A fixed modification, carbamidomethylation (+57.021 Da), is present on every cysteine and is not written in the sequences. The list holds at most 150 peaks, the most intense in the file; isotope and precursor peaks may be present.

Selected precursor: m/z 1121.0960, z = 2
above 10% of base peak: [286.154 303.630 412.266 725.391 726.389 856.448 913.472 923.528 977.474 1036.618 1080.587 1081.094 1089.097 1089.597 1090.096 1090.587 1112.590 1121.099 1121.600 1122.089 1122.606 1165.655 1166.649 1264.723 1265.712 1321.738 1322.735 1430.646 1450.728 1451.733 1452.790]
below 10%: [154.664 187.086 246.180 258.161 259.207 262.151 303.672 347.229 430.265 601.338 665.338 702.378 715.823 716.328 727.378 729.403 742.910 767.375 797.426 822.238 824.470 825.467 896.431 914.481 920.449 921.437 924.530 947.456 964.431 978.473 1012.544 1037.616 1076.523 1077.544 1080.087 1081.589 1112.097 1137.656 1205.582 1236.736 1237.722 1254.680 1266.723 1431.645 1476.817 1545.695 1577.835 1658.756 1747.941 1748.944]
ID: AALRPTDVVLEVGPGTGNM(ox)TVK, probability 99%
PTMs: oxidation on M19
Mass error: -2.7 ppm
Matched intensity: 69%
Backbone bonds with an ion: 11 of 21
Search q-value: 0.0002
From protein: Dimethyladenosine transferase (DIMT1, Q9UNQ2)
Protein positions: 52-73
Organism: Homo sapiens
Assigned peaks: precursor-CH4SO++ isotope 1089.597, precursor++ isotope 1121.600, precursor-CH4SO++ 1089.097, precursor++ 1121.099, b12 1264.723, b11 1165.655, precursor-CH4SO++ 2nd isotope 1090.096, b7 725.391, b13 1321.738, y10 977.474, b11 isotope 1166.649, b13 isotope 1322.735, b7 isotope 726.389, b10 1036.618, y10-CH4SO 913.472, b9 923.528, b4 412.266, precursor-NH3++ 1112.590, y9-CH4SO 856.448, a12 1236.736, b10 isotope 1037.616, y9 920.449, b8 824.470, y3 347.229, b9 isotope 924.530, y10 isotope 978.473, precursor-H2O++ 1112.097, y11-CH4SO 1012.544, a11 1137.656, y10-CH4SO isotope 914.481, y2 246.180, b18 1747.941, y4-CH4SO 430.265, b8 isotope 825.467, y12 1205.582, b15-H2O++ 729.403, b18 isotope 1748.944, y7-CH4SO 702.378

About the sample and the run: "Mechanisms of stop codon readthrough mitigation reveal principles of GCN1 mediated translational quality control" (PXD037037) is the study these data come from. Species listed for the study: Caenorhabditis elegans and Homo sapiens. Protein digestion was performed with trypsin. The spectra come from Q Exactive HF, and fragmentation was by HCD.